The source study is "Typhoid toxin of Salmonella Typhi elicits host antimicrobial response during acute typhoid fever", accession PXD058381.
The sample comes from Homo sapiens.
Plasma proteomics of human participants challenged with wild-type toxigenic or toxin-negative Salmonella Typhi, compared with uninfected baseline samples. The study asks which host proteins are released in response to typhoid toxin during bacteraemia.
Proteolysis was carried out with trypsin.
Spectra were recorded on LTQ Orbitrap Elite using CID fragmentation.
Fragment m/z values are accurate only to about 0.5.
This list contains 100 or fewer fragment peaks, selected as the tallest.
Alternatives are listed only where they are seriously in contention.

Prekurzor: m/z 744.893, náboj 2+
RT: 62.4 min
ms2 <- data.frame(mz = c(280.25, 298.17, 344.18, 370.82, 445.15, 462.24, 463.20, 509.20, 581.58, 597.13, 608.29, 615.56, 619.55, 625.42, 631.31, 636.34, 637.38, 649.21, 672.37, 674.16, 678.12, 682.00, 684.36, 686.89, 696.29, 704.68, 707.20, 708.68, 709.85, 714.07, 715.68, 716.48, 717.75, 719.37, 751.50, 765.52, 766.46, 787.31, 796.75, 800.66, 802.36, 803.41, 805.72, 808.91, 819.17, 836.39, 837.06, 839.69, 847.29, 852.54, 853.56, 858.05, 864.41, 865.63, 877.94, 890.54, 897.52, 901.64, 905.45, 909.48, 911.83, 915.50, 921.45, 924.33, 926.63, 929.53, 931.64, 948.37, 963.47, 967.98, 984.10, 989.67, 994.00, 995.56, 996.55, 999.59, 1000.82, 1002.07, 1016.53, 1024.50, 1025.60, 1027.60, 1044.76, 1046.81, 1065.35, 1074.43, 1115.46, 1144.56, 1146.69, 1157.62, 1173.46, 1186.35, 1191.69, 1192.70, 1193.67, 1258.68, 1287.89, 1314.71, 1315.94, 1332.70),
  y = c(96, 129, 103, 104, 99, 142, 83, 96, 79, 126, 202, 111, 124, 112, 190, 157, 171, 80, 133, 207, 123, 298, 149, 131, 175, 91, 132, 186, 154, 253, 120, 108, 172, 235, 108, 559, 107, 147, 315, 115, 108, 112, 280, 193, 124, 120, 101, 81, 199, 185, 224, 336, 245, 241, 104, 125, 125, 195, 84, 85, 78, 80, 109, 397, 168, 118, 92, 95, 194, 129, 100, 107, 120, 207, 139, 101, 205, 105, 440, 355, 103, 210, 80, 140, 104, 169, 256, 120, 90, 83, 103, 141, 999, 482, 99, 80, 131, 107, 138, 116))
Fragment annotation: y4 = 462.24, y5 +Y = 625.42, y7 +EV = 853.56, y8 +A = 924.33, y9 +A = 995.56, y11 +PV = 1191.69, b2 +(fo)-LR = 298.17, b7 = 765.52, b9 +VY = 1027.60, b12 +GTE = 1314.71, y5-NH3 = 608.29, b2-H2O = 280.25, b7 13C = 766.46, y9 13C = 996.55, y11 13C = 1192.70
Leading candidate: (fo)-LRPVAAEVYGTER, moderate, 80%
Measured neutral mass: 1487.771 Da